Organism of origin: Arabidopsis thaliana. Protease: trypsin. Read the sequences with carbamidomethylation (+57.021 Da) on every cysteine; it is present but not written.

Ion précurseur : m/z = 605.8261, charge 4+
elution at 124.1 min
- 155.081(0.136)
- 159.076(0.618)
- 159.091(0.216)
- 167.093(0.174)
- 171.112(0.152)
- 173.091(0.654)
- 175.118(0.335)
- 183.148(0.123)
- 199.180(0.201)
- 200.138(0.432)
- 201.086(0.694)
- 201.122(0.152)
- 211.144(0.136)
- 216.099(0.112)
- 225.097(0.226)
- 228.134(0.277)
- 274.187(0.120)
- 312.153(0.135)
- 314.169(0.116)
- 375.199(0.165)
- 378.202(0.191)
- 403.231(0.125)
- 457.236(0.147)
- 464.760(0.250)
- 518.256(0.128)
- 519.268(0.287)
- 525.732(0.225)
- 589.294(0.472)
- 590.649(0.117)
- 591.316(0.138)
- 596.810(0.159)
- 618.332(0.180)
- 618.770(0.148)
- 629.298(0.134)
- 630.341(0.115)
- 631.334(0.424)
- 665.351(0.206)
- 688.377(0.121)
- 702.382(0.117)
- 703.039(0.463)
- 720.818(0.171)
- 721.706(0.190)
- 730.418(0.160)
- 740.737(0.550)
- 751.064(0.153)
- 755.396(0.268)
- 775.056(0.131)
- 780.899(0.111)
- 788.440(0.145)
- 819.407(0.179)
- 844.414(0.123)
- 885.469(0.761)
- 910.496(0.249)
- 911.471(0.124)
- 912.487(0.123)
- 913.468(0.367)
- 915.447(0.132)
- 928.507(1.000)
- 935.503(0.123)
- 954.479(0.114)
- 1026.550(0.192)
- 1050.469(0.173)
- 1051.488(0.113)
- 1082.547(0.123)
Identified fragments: 885.47 = y15²⁺, 201.09 = b2, 173.09 = a2, 740.74 = y19³⁺, 703.04 = y18³⁺, 913.47 = y8, 175.12 = y1, 519.27 = y4, 755.40 = y6, 665.35 = y17³⁺, 1026.55 = y9, 378.20 = y6²⁺, 618.33 = y5, 457.24 = y8²⁺, 590.65 = y15³⁺, 314.17 = b3
Peptide matches:
#1 AEILSHPLYEQLLSAHVACLR	near certain, 99%
Modifications: only the fixed ones; Theoretical neutral mass: 2419.2682 Da; Precursor error: +2.9 ppm; Share of listed intensity explained: 37%; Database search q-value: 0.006; Observed mass: 2419.275 Da